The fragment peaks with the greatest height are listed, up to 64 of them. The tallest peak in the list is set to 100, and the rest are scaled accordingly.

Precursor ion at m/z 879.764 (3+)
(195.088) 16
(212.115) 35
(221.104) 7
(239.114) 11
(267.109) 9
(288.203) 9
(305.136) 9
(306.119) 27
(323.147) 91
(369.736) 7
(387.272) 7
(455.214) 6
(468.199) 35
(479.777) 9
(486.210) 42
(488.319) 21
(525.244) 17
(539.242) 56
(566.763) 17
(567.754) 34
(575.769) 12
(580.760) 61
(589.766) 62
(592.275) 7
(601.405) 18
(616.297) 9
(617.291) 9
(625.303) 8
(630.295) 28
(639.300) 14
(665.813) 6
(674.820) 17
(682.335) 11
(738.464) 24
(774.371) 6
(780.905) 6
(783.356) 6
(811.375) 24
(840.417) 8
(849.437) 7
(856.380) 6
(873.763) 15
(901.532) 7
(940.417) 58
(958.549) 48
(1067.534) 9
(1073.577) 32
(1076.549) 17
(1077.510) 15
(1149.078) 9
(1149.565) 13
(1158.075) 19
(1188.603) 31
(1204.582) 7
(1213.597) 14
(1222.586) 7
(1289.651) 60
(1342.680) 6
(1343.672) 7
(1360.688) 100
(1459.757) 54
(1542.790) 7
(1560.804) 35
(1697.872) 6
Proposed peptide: H[Carbamidomethyl]QYPVEEHTVATDDGYHLTVLR
Posterior probability: 55%
Also possible: [Carbamidomethyl]-HQYPVEEHTVATDDGYHLTVLR, probability 35%
Too few site-determining ions to place the modification firmly.
Taxon: Bombyx mori
Precursor neutral mass: 2636.270 Da
Fragment ions (best match): [(221.104, "HT-H2O internal"), (239.114, "HT internal"), (267.109, "EH internal"), (288.203, "y2"), (305.136, "b2-H2O"), (306.119, "b2-NH3"), (323.147, "b2"), (369.736, "y6²⁺"), (387.272, "y3"), (455.214, "PVEE internal"), (468.199, "b3-H2O"), (479.777, "y8²⁺"), (486.210, "b3"), (488.319, "y4"), (539.242, "b8²⁺"), (580.760, "b9-H2O²⁺"), (589.766, "b9²⁺"), (592.275, "PVEEH internal"), (601.405, "y5"), (630.295, "b10-H2O²⁺"), (639.300, "b10²⁺"), (665.813, "b11-H2O²⁺"), (674.820, "b11²⁺"), (682.335, "b5"), (738.464, "y6"), (780.905, "y14²⁺"), (811.375, "b6"), (849.437, "y15²⁺"), (873.763, "parent-H2O³⁺"), (901.532, "y7"), (940.417, "b7"), (958.549, "y8"), (1067.534, "y19-H2O²⁺"), (1073.577, "y9"), (1076.549, "y19²⁺"), (1149.565, "y20-NH3²⁺"), (1158.075, "y20²⁺"), (1188.603, "y10"), (1213.597, "y21-NH3²⁺"), (1289.651, "y11"), (1342.680, "y12-H2O"), (1343.672, "y12-NH3"), (1360.688, "y12"), (1459.757, "y13"), (1542.790, "y14-H2O"), (1560.804, "y14"), (1697.872, "y15")]

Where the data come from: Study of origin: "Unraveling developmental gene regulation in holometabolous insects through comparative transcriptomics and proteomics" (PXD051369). The sample is from Bombyx mori. Conditions of this sample: material: whole animal; time: egg, freshly laid (white); stage: egg. Cleavage enzyme: trypsin. Acquisition details: instrument Orbitrap Exploris 480, fragmentation HCD.